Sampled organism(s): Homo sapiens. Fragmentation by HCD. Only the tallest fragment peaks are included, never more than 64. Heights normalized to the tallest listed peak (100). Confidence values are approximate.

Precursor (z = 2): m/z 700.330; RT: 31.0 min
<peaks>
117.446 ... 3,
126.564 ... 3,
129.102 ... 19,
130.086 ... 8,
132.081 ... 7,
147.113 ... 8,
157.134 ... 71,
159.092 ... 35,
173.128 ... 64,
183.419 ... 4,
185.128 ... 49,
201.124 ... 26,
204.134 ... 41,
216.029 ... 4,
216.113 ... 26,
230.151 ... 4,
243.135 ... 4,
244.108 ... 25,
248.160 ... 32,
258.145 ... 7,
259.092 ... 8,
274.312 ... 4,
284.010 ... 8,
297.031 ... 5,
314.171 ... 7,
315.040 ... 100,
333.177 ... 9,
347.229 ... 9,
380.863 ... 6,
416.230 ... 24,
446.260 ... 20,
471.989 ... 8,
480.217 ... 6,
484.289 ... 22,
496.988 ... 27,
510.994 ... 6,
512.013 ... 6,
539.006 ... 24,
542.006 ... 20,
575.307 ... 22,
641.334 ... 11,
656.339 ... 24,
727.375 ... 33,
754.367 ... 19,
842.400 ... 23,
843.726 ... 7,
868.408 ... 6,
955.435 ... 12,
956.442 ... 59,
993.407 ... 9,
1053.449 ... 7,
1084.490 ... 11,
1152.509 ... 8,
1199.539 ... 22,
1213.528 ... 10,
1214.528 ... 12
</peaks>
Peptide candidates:
#1 SLGWNDAGDHVTK, 99%
PTMs: none
Monoisotopic mass: 1398.6528 Da
Explained intensity: 39%
Cleavages seen: 10 of 12
Protein's organism: Homo sapiens
Measured neutral mass: 1398.645 Da
Residues whose order the peaks leave open: S1-L2, G8-D9
Ion assignments:
<peaks>
117.446 ... 3 = ?,
126.564 ... 3 = ?,
129.102 ... 19 = y1-H2O,
130.086 ... 8 = y1-NH3,
132.081 ... 7 = ?,
147.113 ... 8 = y1,
157.134 ... 71 = ?,
159.092 ... 35 = immonium W,
173.128 ... 64 = a2,
183.419 ... 4 = ?,
185.128 ... 49 = ?,
201.124 ... 26 = b2,
204.134 ... 41 = ?,
216.029 ... 4 = ?,
216.113 ... 26 = ?,
230.151 ... 4 = a3,
243.135 ... 4 = ?,
244.108 ... 25 = ?,
248.160 ... 32 = y2,
258.145 ... 7 = b3,
259.092 ... 8 = ?,
274.312 ... 4 = ?,
284.010 ... 8 = ?,
297.031 ... 5 = ?,
314.171 ... 7 = ?,
315.040 ... 100 = ?,
333.177 ... 9 = ?,
347.229 ... 9 = y3,
380.863 ... 6 = ?,
416.230 ... 24 = ?,
446.260 ... 20 = ?,
471.989 ... 8 = ?,
480.217 ... 6 = ?,
484.289 ... 22 = y4,
496.988 ... 27 = ?,
510.994 ... 6 = ?,
512.013 ... 6 = ?,
539.006 ... 24 = ?,
542.006 ... 20 = ?,
575.307 ... 22 = ?,
641.334 ... 11 = ?,
656.339 ... 24 = y6,
727.375 ... 33 = y7,
754.367 ... 19 = ?,
842.400 ... 23 = y8,
843.726 ... 7 = ?,
868.408 ... 6 = ?,
955.435 ... 12 = ?,
956.442 ... 59 = y9,
993.407 ... 9 = ?,
1053.449 ... 7 = b10,
1084.490 ... 11 = ?,
1152.509 ... 8 = b11,
1199.539 ... 22 = y11,
1213.528 ... 10 = ?,
1214.528 ... 12 = ?
</peaks>